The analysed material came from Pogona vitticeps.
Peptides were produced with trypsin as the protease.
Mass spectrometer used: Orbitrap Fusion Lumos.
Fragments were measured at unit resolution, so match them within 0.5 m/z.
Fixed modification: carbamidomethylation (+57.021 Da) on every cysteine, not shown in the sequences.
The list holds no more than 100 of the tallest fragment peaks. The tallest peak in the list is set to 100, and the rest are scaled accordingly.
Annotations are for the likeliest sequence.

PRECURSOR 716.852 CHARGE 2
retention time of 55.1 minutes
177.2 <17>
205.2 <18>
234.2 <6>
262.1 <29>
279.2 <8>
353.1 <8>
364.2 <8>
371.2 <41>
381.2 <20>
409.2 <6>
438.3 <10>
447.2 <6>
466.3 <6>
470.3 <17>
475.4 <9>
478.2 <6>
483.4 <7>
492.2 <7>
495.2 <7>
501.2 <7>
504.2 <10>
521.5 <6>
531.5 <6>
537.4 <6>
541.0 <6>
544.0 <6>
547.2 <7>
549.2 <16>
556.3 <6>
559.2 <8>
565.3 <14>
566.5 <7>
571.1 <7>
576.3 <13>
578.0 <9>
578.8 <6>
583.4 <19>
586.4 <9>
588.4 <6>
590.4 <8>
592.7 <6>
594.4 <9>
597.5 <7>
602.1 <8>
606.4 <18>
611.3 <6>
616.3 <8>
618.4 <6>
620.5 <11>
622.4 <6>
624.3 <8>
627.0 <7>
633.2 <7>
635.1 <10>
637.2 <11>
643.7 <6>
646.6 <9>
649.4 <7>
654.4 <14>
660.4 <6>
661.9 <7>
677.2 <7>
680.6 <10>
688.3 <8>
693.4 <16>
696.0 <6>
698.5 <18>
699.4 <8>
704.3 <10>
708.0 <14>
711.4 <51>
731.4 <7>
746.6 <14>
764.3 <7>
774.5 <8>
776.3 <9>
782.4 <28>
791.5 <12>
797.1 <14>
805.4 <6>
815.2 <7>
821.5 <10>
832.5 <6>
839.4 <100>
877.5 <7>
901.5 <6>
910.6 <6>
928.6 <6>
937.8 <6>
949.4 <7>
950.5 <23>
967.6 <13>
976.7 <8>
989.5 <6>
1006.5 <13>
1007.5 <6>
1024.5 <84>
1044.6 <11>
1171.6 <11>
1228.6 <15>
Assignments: {"y3": 371.2, "y4": 470.3, "y5": 583.4, "y6": 654.4, "y7": 711.4, "y8": 782.4, "y9": 839.4, "y10": 967.6, "y11": 1024.5, "y12": 1171.6, "y12 2+": 586.4, "y13": 1228.6, "y14 2+": 688.3, "b2": 205.2, "b3": 262.1, "b4": 409.2, "b5": 466.3, "b6": 594.4, "y5-H2O": 565.3, "y7-H2O": 693.4, "y9-H2O": 821.5, "y10-NH3": 950.5, "y11-H2O": 1006.5, "b6-H2O": 576.3, "b8-H2O": 704.3, "b12-H2O": 1044.6, "a2": 177.2, "a4": 381.2, "a5": 438.3, "prec-H2O 2+": 708.0, "y5-H2O isotope": 566.5}
Proposed peptides:
1. GFGFGQGAGALVHSQ: confident
Modifications: none
Formula: C64H93N19O19
Theoretical neutral mass: 1431.6895 Da
Share of listed intensity explained: 55%
Order taken from the database: H13-Q15